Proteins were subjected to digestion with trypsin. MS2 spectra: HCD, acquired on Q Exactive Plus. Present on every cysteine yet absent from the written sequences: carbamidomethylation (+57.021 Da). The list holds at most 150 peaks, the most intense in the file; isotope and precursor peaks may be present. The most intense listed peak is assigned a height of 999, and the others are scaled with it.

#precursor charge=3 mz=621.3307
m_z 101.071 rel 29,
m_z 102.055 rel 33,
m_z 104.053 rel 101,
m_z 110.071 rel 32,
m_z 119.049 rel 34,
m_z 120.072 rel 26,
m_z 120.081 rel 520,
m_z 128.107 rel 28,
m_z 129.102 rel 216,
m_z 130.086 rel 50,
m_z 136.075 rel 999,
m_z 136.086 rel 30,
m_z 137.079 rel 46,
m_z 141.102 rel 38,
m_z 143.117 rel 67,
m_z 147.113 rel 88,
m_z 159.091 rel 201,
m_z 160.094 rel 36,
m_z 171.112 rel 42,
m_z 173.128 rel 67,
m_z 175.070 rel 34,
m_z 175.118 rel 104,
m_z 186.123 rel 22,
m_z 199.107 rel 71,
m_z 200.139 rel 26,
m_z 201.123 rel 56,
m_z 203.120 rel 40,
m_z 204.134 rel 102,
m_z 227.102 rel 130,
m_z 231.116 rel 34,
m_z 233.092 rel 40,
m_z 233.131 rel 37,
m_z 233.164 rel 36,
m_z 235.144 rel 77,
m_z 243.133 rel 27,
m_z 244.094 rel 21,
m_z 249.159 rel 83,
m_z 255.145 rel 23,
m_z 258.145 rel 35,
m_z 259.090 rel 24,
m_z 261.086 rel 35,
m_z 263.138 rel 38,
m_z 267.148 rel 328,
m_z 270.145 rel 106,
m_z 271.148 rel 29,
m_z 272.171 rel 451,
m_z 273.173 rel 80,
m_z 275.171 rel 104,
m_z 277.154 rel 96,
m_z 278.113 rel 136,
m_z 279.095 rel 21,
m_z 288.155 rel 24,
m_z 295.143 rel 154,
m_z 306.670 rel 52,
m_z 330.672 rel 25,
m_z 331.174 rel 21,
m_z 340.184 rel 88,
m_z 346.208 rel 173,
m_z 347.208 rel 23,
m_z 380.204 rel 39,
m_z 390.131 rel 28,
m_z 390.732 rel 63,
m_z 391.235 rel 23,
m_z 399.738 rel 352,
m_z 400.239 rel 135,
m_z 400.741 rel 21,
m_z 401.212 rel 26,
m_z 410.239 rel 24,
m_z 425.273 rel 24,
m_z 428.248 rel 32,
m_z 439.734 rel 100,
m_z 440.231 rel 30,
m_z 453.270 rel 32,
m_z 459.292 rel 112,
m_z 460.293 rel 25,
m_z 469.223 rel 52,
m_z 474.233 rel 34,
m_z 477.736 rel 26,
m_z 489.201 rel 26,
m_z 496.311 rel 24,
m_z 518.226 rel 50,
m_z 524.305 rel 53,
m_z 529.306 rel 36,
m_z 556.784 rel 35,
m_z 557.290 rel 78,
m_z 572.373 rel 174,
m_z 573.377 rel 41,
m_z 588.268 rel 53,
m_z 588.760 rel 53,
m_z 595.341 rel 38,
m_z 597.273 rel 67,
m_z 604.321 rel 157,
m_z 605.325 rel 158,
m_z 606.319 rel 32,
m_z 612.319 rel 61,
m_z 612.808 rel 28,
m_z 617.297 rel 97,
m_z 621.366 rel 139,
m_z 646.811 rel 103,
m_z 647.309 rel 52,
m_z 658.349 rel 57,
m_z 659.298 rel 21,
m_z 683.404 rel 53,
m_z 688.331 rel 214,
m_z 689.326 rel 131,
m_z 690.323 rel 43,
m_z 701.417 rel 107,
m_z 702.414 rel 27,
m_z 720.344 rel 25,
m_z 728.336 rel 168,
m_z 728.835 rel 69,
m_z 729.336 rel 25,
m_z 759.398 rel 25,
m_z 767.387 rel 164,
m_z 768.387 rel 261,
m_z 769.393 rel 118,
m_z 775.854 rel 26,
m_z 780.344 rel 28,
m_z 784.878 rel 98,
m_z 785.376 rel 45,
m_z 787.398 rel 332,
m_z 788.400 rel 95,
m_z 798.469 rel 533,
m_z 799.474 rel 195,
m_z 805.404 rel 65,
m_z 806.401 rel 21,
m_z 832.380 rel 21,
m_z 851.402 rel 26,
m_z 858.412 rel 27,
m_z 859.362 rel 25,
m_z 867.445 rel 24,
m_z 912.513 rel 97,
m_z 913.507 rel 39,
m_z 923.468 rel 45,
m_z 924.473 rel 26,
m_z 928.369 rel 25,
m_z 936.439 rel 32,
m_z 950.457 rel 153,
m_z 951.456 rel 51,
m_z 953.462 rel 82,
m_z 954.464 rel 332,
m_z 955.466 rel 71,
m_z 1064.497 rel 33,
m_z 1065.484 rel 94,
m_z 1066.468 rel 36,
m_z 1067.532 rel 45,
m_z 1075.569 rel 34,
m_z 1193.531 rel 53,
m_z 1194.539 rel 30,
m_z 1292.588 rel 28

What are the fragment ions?
y1 +K: 147.113
y2 +G: 204.134
y3 +A: 275.171
y4 +A: 346.208
y5 +L: 459.292
y6 +L: 572.373
y7 +E: 701.417
y8 +P: 798.469
y8²⁺: 399.738
y9 +N: 912.513
y10 +Y: 1075.569
b2 +GL: 171.112
b4 +KE: 428.248
b5 +E: 557.290
b6 +M: 688.331
b7 +V: 787.398
b8 +Y: 950.457
b9 +N: 1064.497
y1-H2O: 129.102
y1-NH3: 130.086
y2-H2O: 186.123
y3-NH3: 258.145
y7-H2O: 683.404
y8-H2O²⁺: 390.732
b3-H2O²⁺: 141.102
b4-H2O: 410.239
b5-H2O²⁺: 270.145
a2: 143.117
a7: 759.398
internal-PE-CO: 199.107
internal-MV-CO: 203.120
internal-PE: 227.102
internal-MV: 231.116
internal-VY-CO: 235.144
internal-EL: 243.133
internal-EE: 259.090
internal-VY: 263.138
internal-YN: 278.113
internal-PEL: 340.184
internal-EEM: 390.131
internal-PELL: 453.270
internal-VYNP: 474.233
internal-EEMV: 489.201
internal-KEEM: 518.226
internal-PELLA: 524.305
internal-PELLAA: 595.341
imm. E: 102.055
imm. M: 104.053
imm. Y: 136.075
imm. Y isotope: 137.079
y4 isotope: 347.208
y8-H2O²⁺ isotope: 391.235
y8²⁺ isotope: 400.239
y8²⁺ 2nd isotope: 400.741
y5 isotope: 460.293
y6 isotope: 573.377
y7 isotope: 702.414
b7 isotope: 788.400
y8 isotope: 799.474
b8 isotope: 951.456

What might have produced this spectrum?
- GLKEEMVYNPELLAAGK | very strong

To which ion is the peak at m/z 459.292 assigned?
You are looking at y5 at m/z 459.292, which corresponds to the last 5 residues (LAAGK), charge 1+.

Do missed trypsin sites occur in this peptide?
Yes, 1: after K3.